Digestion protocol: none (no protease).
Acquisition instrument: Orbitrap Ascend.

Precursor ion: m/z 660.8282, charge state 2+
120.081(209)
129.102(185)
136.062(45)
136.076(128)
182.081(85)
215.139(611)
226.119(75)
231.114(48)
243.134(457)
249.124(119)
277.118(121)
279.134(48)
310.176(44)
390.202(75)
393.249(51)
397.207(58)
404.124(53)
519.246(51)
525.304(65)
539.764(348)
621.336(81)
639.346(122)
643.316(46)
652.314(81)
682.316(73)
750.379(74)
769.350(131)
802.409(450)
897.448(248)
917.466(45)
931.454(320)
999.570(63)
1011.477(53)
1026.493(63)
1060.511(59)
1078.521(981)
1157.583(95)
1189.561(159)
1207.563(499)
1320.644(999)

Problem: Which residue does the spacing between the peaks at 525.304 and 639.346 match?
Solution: The gap amounts to 114.042; the matching residue is asparagine (N) at residue mass 114.043.

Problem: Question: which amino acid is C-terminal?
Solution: Tyrosine, Y.

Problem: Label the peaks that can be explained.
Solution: y1 182.081; y2 310.176; y3 397.207; y4 525.304; y5 639.346; y6 802.409; y7 931.454; y8 1078.521; y8++ 539.764; y9 1207.563; b2 243.134; b3 390.202; b4 519.246; b8 1011.477; y5-H2O 621.336; y8-H2O 1060.511; y9-H2O 1189.561; a2 215.139; p-NH3++ 652.314; p 1320.644; int. EF-CO 249.124; int. EF 277.118; immonium F 120.081; immonium Y 136.076

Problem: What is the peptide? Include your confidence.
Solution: IEFEYNKSKY, 99%